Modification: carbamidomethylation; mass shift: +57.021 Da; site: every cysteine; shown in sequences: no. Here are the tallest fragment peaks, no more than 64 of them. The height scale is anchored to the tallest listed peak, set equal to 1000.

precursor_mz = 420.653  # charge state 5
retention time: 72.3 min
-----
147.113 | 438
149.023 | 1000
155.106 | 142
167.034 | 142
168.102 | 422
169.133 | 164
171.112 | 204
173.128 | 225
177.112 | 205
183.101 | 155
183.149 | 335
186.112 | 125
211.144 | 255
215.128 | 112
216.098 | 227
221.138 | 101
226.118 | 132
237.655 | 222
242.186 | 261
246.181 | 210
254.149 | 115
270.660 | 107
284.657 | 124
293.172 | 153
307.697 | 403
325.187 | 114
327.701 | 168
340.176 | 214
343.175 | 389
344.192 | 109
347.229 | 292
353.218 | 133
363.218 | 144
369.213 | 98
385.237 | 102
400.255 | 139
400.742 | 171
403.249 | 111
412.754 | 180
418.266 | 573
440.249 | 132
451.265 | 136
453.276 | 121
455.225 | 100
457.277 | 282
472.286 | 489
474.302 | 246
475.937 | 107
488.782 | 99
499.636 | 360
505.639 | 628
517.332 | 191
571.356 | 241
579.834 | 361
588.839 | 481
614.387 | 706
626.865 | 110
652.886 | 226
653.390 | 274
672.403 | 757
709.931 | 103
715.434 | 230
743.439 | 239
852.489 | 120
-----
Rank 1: LKSQQPLKPQVHTPVATVK
Confidence in the match: very high
Other candidates: nothing close
Calculated mass: 2098.2263 Da | Cleavages seen: 13 of 18 | Protein: SCY1-like protein 2 (SCYL2, Q6P3W7) | Location: 696-714
Peaks accounted for: 147.11 -> y1, 171.11 -> int VA, 183.15 -> int PL-CO, 211.14 -> int PL, 216.10 -> int SQ, 226.12 -> int QP, 242.19 -> b2, 246.18 -> y2, 284.66 -> b5-NH3++, 293.17 -> b5++, 307.70 -> y6++, 325.19 -> int PQV, 344.19 -> int KSQ, 347.23 -> y3, 369.21 -> int TPVA, 400.26 -> y4-H2O, 418.27 -> y4, 440.25 -> b4-NH3, 457.28 -> b4, 505.64 -> y14+++, 517.33 -> y5, 579.83 -> y11-H2O++, 588.84 -> y11++, 614.39 -> y6, 652.89 -> y12++, 653.39 -> y12++ iso1, 715.43 -> y7, 852.49 -> y8

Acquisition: Material from Homo sapiens was analysed. Sample details: strain: A549; material: cells; treatment: TNF-alpha; extract: FLAG-TNF receptor complex pull-down, in-gel digestion; method: SILAC labelling; fraction: 3. Proteins were cut into peptides with trypsin. Ions fragmented via HCD.